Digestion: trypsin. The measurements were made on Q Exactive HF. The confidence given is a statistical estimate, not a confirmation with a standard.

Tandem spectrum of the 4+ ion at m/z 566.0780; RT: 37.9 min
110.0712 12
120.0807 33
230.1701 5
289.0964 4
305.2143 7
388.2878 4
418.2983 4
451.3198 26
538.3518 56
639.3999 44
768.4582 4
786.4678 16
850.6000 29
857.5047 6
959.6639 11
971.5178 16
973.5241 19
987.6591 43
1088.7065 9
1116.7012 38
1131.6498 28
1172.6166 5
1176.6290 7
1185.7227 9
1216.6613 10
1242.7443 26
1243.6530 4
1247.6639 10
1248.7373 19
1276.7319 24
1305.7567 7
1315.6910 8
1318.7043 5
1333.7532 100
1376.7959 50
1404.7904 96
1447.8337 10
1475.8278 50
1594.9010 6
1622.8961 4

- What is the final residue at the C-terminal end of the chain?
  Lysine (K)

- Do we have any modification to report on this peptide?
  Yes. Reportable: a TMTpro tag on the N-terminus, a TMTpro tag on K2, carbamidomethylation on C5 and a TMTpro tag on K12.

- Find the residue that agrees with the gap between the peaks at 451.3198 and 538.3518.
  The step is 87.0320; serine (S) has residue mass 87.0320 and matches it.

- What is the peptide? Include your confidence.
    [TMTpro]-LK[TMTpro]HEC[Carbamidomethyl]GAAFTSK[TMTpro] (0.99)

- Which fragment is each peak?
  451.3198 (y1), 538.3518 (y2), 639.3999 (y3), 786.4678 (y4), 857.5047 (y5), 418.2983 (b1), 850.6000 (b2), 987.6591 (b3), 1116.7012 (b4), 1276.7319 (b5), 1333.7532 (b6), 1404.7904 (b7), 1475.8278 (b8), 1622.8961 (b9), 768.4582 (y4-18), 959.6639 (a3), 1088.7065 (a4), 1248.7373 (a5), 1305.7567 (a6), 1376.7959 (a7), 1447.8337 (a8), 1594.9010 (a9), 289.0964 (internal C[Carbamidomethyl]GA), 110.0712 (imm H), 120.0807 (imm F), 305.2143 (intact tag)

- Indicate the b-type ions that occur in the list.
  b1, b2, b3, b4, b5, b6, b7, b8 and b9.